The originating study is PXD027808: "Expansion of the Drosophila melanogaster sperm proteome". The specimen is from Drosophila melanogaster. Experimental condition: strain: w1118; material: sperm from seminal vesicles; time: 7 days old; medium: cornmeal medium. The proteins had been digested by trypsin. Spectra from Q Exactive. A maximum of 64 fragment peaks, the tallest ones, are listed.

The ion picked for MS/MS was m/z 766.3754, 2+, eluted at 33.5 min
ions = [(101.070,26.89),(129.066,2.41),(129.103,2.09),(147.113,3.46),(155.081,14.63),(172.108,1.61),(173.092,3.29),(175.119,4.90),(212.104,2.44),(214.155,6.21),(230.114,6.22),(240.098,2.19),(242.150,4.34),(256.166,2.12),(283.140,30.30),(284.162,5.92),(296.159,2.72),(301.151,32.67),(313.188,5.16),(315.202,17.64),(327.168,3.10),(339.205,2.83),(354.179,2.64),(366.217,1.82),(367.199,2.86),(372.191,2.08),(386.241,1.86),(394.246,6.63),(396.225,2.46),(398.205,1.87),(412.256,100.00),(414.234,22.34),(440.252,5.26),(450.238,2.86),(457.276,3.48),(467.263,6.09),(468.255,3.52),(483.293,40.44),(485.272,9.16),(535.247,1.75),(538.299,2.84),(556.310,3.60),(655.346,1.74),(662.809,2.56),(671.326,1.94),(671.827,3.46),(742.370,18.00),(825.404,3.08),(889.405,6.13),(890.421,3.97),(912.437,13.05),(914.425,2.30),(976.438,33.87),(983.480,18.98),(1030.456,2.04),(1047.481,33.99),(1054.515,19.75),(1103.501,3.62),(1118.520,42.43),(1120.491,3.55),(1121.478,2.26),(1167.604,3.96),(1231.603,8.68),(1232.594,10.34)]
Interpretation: ATQLAASM(ox)SGDAPPAK, confident, 99%
Formula: C63H106N18O24S; Precursor error: +0.9 ppm; Explained intensity: 88%; Bond coverage: 12 of 15; From protein: ATP synthase subunit beta (ATPsynbetaL, Q8T4C4); Order taken from the database: A1-T2, G10-D11, P14-A15
Peak assignments: 101.070 is imm Q | 129.103 is y1-18 | 147.113 is y1 | 155.081 is b2-18 | 173.092 is b2 | 212.104 is int(TQ-18) | 214.155 is int(QL-28) | 230.114 is int(TQ) | 242.150 is int(QL) | 256.166 is int(LAA) | 283.140 is b3-18 | 301.151 is b3 | 313.188 is int(QLA) | 315.202 is y3 | 386.241 is a4 | 394.246 is y4-18 | 396.225 is b4-18 | 412.256 is y4 | 414.234 is b4 | 457.276 is a5 | 467.263 is b5-18 | 483.293 is y5 | 485.272 is b5 | 538.299 is b6-18 | 556.310 is b6 | 655.346 is y7 | 671.326 is y14-18^2 | 671.827 is y14-17^2 | 742.370 is y8 | 889.405 is y9 | 912.437 is y10-64 | 976.438 is y10 | 983.480 is y11-64 | 1030.456 is y11-17 | 1047.481 is y11 | 1054.515 is y12-64 | 1118.520 is y12 | 1120.491 is b12 | 1167.604 is y13-64 | 1231.603 is y13